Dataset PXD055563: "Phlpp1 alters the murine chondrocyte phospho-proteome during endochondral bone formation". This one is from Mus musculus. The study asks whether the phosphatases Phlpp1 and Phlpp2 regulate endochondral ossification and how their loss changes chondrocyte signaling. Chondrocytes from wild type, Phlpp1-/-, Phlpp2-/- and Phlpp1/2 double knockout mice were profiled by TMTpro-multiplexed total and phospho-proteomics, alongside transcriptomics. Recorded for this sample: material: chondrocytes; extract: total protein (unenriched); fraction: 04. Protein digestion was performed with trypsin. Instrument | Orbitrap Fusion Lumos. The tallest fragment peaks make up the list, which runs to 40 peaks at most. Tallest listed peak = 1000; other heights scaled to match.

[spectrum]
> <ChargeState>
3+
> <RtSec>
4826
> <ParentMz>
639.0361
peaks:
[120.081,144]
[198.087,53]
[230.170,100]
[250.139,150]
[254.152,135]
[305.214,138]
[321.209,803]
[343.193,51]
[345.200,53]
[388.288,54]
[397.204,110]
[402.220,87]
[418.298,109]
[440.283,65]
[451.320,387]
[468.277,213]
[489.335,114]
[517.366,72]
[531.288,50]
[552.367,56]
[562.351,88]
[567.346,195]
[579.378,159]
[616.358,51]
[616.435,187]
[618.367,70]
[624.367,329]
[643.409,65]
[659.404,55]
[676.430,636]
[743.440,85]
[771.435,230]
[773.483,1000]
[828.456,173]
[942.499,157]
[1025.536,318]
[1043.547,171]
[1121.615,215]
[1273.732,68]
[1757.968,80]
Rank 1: (+304.21)-YVGFGNTVPPQK(+304.21)
Reliability: confident
Other candidates: none in contention
Modified residues: a TMTpro tag on the N-terminus and a TMTpro tag on K12; Formula: C77[13C]14H141N17[15N]4O23; Precursor mass error: +0.2 ppm; Share of listed intensity explained: 63%; Protein: ADP-ribosylation factor GTPase-activating protein 1 (Arfgap1, Q9EPJ9); Position in protein: 183-194
Annotated peaks: 451.320 -> y1; 579.378 -> y2; 676.430 -> y3; 773.483 -> y4; 468.277 -> b1; 567.346 -> b2; 624.367 -> b3; 771.435 -> b4; 828.456 -> b5; 942.499 -> b6; 1043.547 -> b7; 562.351 -> y2-NH3; 659.404 -> y3-NH3; 1273.732 -> y9-H2O; 1025.536 -> b7-H2O; 440.283 -> a1; 743.440 -> a4; 120.081 -> immonium F; 305.214 -> cleaved tag